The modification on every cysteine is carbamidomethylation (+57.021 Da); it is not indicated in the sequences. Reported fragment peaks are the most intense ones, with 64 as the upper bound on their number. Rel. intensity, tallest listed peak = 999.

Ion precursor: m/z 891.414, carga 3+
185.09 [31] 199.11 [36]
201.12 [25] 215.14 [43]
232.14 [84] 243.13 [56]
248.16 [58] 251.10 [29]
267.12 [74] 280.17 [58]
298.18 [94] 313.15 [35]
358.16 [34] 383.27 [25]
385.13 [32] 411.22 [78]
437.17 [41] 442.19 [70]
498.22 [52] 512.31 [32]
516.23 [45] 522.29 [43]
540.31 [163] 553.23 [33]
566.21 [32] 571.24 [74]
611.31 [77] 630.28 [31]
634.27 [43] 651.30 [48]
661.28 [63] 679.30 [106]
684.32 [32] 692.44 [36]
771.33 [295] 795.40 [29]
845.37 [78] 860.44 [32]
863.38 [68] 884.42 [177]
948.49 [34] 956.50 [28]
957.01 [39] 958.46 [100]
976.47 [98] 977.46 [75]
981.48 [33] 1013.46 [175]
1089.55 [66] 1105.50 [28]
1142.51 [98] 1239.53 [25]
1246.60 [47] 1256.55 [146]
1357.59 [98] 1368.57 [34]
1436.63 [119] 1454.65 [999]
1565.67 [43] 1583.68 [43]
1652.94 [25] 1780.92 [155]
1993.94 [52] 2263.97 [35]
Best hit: YSADELPSLLEPTNEEICAEYTK
Estimated probability: 0.99
Mods: only the fixed ones; Calculated monoisotopic mass: 2671.2211 Da; Share of listed intensity explained: 77%; Bond coverage: 17 of 22; From protein: Vitamin D-binding protein (gc, A0A0R4ITN2); Protein positions: 129-151; Taxon: Danio rerio; Measured neutral mass: 2671.220 Da; Residues the ladder does not order: Y1-S2, A3-D4, P7-S8, A19-E20, T22-K23
Fragment assignments:
y2: 248.16
y3: 411.22
y5: 611.31
y6: 771.33
y7: 884.42
y8: 1013.46
y9: 1142.51
y10: 1256.55
y11: 1357.59
y12: 1454.65
y13: 1583.68
y17: 1993.94
b2: 251.10
b4: 437.17
b5: 566.21
b6: 679.30
b8: 863.38
b9: 976.47
b10: 1089.55
y10-NH3: 1239.53
y12-H2O: 1436.63
y13-H2O: 1565.67
b6-H2O: 661.28
b8-H2O: 845.37
b9-H2O: 958.46
a6: 651.30
PS internal: 185.09
PT internal: 199.11
SL internal: 201.12
EL-CO internal: 215.14
EL internal: 243.13
LPS-H2O internal: 280.17
LPS internal: 298.18
PTN internal: 313.15
DEL internal: 358.16
PSLLE internal: 540.31
PTNEE internal: 571.24
PTNEEI internal: 684.32

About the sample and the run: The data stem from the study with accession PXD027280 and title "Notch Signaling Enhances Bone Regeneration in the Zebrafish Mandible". The analysed material came from Danio rerio. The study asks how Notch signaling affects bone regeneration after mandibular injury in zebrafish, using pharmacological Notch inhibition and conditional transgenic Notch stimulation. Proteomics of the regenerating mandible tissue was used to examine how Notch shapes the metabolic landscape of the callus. Conditions of this sample: material: regenerating mandible tissue. Proteins were proteolysed with trypsin. Which instrument? Q Exactive HF. Charge deconvolution was applied to those fragments whose charge was readable.